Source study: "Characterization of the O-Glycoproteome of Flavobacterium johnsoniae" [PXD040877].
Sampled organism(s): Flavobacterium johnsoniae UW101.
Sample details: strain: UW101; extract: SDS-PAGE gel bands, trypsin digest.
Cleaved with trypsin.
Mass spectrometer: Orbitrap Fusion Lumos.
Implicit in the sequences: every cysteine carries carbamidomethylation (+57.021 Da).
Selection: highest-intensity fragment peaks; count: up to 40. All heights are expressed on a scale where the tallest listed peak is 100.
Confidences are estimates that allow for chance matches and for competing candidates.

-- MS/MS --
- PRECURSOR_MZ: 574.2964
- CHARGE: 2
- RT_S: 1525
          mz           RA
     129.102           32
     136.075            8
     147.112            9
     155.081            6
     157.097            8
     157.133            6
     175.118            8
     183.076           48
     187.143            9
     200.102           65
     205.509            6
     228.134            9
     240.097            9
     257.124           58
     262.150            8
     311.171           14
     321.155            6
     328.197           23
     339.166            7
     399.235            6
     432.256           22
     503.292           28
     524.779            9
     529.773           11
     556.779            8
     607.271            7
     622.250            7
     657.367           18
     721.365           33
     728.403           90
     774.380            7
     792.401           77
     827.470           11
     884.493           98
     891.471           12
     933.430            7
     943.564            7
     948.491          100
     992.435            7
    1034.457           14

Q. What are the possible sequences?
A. AQGVAM[Oxidation]AAGLSR (high)

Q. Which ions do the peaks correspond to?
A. 175.118 = y1; 262.150 = y2; 432.256 = y4; 503.292 = y5; 721.365 = y7; 792.401 = y8; 891.471 = y9; 948.491 = y10; 200.102 = b2; 257.124 = b3; 657.367 = y7-CH4SO; 728.403 = y8-CH4SO; 827.470 = y9-CH4SO; 884.493 = y10-CH4SO; 529.773 = y11-H2O(2+); 183.076 = b2-NH3; 240.097 = b3-NH3; 339.166 = b4-NH3; 129.102 = internal GV-CO; 157.097 = internal GV; 228.134 = internal GVA

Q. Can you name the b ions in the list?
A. b2 and b3.

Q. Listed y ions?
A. y1, y2, y4, y5, y7, y8, y9 and y10.